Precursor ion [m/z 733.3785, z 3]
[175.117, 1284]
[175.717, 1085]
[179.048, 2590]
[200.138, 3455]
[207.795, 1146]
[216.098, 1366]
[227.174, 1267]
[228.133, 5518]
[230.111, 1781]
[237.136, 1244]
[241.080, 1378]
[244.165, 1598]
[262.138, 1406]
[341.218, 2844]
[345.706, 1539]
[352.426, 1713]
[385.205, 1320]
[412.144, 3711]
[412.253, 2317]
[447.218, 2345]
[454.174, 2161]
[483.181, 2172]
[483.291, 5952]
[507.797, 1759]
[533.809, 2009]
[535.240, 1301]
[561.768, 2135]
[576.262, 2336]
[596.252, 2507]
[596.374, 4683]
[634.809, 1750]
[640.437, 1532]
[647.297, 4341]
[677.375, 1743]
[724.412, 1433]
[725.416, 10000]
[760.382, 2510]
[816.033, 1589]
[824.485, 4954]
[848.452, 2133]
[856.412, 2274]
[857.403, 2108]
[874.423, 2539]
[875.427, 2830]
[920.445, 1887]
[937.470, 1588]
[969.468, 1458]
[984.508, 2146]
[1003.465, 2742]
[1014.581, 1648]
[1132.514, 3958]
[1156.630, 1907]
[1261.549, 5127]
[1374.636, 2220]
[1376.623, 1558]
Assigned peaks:
- a2, 200.138
- b2, 228.133
- y2, 262.138
- b3, 341.218
- AALE internal, 385.205
- b4, 412.253
- y4, 447.218
- b5, 483.291
- y5, 576.262
- b6, 596.374
- y6, 647.297
- b7, 725.416
- y7, 760.382
- b8, 824.485
- y8-H2O, 856.412
- y8-NH3, 857.403
- y8, 874.423
- y8 isotope, 875.427
- y17-H2O^2, 920.445
- y9, 1003.465
- y10, 1132.514
- y11, 1261.549
- y12, 1374.636
Sequences that fit:
* [Carbamidomethyl]-VAIAALEVLEEENLAENADK (0.75)

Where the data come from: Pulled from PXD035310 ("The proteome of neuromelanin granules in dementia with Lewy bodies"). Material from Homo sapiens was analysed. The peptides result from digestion with trypsin. Mass spectrometer Orbitrap Fusion Lumos, fragmentation HCD.